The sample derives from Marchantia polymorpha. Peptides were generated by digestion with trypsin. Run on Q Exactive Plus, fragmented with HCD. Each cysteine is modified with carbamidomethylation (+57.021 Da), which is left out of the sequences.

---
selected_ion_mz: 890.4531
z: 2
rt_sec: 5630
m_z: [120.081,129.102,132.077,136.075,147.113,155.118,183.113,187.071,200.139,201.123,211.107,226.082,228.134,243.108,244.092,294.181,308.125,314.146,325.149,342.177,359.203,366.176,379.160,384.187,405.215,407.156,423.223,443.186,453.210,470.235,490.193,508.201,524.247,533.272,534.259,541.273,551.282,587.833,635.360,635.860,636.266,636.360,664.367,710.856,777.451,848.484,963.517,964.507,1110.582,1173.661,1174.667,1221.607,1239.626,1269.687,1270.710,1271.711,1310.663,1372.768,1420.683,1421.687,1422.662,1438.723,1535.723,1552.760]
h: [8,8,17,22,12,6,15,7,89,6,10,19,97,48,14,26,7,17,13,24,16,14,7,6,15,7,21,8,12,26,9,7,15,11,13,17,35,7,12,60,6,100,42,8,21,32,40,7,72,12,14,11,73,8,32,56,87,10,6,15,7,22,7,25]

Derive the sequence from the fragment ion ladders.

The precursor m/z of 890.4531 at charge 2+ translates to a neutral mass of 1778.892 Da.

y series, read from the C-terminus, starting from water plus a proton (19.018):
y1 147.113: +128.095 = K
y2 294.181: +147.068 = F
y3 423.223: +129.042 = E
y4 551.282: +128.059 = Q
y5 664.367: +113.085 = L/I
y6 777.451: +113.084 = L/I
y7 848.484: +71.033 = A
y8 963.517: +115.033 = D
y9 1110.582: +147.065 = F
y10 1239.626: +129.044 = E
y11 1310.663: +71.037 = A
y12 1438.723: +128.060 = Q
y13 1552.760: +114.037 = N
Between the last y ion and the whole peptide (MH+): 227.14 = possibly A + R, or L/I + N, or Q + V (order not shown)

The b series goes from the N-terminus, and its starting value is a proton (1.007):
b2 228.134: +227.127 = possibly A + R, or L/I + N, or Q + V (order not shown)
b3 342.177: +114.043 = N
b4 470.235: +128.058 = Q
b5 541.273: +71.038 = A

Partial sequence: [227.127]NQAEFDALLQEFK. L stands for leucine or isoleucine, which have the same mass.

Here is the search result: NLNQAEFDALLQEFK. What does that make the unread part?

The gap of 227.127 is NL, calculated 227.127.
Peptide mass: 1778.884 Da (calculated).

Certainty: 99%
Matched peaks:
147.113  y1
294.181  y2
423.223  y3
551.282  y4
664.367  y5
777.451  y6
848.484  y7
963.517  y8
1110.582  y9
1239.626  y10
1310.663  y11
1438.723  y12
1552.760  y13
228.134  b2
342.177  b3
470.235  b4
541.273  b5
129.102  y1-H2O
405.215  y3-H2O
533.272  y4-H2O
534.259  y4-NH3
1221.607  y10-H2O
1421.687  y12-NH3
710.856  y12-H2O^2+
1535.723  y13-NH3
211.107  b2-NH3
325.149  b3-NH3
453.210  b4-NH3
524.247  b5-NH3
200.139  a2
187.071  int. DA
243.108  int. NQ
314.146  int. NQA
443.186  int. NQAE
120.081  Imm-F